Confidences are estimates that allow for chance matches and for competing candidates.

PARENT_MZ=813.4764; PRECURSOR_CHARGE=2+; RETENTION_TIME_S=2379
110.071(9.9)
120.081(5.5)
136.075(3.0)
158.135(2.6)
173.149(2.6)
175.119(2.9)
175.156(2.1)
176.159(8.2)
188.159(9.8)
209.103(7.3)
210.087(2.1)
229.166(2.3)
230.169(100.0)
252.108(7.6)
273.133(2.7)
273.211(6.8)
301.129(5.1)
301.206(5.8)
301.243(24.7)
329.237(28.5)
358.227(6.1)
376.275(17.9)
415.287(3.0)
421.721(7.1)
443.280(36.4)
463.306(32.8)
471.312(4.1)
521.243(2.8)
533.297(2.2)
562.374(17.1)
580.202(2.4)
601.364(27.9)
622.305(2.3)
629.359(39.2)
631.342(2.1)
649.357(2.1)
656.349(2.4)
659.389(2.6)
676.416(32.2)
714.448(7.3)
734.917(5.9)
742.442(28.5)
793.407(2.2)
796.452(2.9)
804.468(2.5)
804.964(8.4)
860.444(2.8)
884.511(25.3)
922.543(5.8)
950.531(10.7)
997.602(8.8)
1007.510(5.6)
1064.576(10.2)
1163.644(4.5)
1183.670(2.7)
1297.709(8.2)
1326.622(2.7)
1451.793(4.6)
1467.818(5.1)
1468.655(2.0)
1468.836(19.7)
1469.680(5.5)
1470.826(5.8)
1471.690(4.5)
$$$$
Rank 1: (+229.16)-VNWLAHNVSK(+229.16)
ID confidence: firm, 99%
Modifications: a TMT 6/10/11-plex tag on the N-terminus and a TMT 6/10/11-plex tag on K10
Molecular formula: C69[13C]8H122N18[15N]2O18
Mass error: -4.5 ppm
Intensity explained: 78%
Cleavages seen: 8 of 9
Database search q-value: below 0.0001
Measured neutral mass: 1624.938 Da
Labelled peaks: 110.071 = immonium H | 209.103 = internal AH | 230.169 = intact tag | 252.108 = internal HN | 273.133 = internal NW-28 | 301.129 = internal NW | 301.243 = a1 | 329.237 = b1 | 376.275 = y1 | 415.287 = a2 | 443.280 = b2 | 463.306 = y2 | 562.374 = y3 | 601.364 = a3 | 629.359 = b3 | 649.357 = y9^2+ | 659.389 = y4-17 | 676.416 = y4 | 714.448 = a4 | 742.442 = b4 | 796.452 = b5-17 | 804.468 = p-18^2+ | 804.964 = p-17^2+ | 884.511 = y6 | 922.543 = a6 | 950.531 = b6 | 997.602 = y7 | 1064.576 = b7 | 1163.644 = b8 | 1183.670 = y8 | 1297.709 = y9

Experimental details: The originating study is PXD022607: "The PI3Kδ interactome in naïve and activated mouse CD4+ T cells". Biological source: Mus musculus. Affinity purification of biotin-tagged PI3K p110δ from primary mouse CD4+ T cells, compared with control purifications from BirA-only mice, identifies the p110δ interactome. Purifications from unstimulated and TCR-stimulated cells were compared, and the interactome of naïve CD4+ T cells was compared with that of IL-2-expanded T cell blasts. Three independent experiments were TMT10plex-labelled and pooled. Recorded for this sample: material: CD4+ T cell blasts; extract: streptavidin affinity purification; mixed: p110δ-AviTag vs control pull-down, unstimulated vs TCR-stimulated. The proteins had been digested by trypsin. Spectra from Q Exactive Plus, fragmentation method HCD.